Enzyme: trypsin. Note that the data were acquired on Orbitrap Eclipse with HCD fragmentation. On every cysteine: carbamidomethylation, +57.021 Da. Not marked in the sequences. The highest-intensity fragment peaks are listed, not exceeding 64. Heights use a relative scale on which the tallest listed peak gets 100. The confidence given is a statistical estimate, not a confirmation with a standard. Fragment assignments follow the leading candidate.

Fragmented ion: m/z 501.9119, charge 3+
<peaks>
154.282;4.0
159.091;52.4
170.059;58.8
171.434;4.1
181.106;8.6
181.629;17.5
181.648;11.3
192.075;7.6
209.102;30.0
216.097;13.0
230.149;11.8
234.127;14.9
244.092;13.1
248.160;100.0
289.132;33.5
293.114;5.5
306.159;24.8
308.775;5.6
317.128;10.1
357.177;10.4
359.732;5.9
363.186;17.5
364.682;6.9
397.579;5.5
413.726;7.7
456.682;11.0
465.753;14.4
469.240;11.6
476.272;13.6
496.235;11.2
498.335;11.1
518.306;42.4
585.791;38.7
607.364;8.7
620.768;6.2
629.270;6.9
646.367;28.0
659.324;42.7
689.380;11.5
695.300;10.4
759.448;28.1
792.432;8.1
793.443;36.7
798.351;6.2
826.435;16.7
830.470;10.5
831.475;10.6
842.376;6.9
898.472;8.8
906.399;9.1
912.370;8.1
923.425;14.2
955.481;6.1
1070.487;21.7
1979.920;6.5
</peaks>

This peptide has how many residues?
Length: 12 residues.

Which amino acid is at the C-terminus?
It is lysine (K).

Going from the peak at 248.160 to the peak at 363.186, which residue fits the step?
Spacing 115.026 -> aspartate (D), residue mass 115.027.

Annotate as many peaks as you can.
y2 at 248.160, Imm-W at 159.091, y11 2+ at 659.324, y10 2+ at 585.791, a2 at 306.159, y3 at 363.186, y7 at 826.435, y4 at 476.272, y2-H2O at 230.149, y8-NH3 2+ at 469.240, y6 at 689.380, p-NH3 3+ at 496.235, b7-NH3 2+ at 456.682, b7-NH3 at 912.370, y7 2+ at 413.726

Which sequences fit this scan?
{"WFSEQHNVLDTK": "99%"}

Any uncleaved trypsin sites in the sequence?
No.

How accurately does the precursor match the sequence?
A theoretical m/z of 501.9124 puts the error at -1.0 ppm.

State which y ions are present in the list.
y2, y3, y4, y6, y7, y10 and y11.

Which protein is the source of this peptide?
Signal peptidase complex subunit 2 (SPC2, Q04969), residues 164 to 175.